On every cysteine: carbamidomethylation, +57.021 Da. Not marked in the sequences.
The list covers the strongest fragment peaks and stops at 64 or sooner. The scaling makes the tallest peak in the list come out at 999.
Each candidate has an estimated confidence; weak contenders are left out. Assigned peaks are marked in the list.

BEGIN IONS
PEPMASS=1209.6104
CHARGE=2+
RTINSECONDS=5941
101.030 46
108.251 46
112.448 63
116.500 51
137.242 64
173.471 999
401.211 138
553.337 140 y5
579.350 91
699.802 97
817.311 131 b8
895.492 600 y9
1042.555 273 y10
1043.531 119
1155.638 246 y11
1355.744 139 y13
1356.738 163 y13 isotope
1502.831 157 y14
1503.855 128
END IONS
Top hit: EVDDTGAEVFTVLFPSGTPLPAR
Probability correct: 90%
Alternatives: -
Calculated mass: 2417.2115 Da
Cleavages seen: 7 of 22
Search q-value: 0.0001
Measured neutral mass: 2417.206 Da
Stretches of unproven order: E1-E8, T11-V12, P15-T18, P19-R23

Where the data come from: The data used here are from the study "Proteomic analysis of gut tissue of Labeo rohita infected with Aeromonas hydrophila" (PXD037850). Sample: Labeo rohita. The sample: material: intestine tissue; treatment: vehicle (PBS injection); time: 48 hours post infection. For digestion, trypsin was used. Spectra were recorded on Orbitrap Fusion using HCD fragmentation.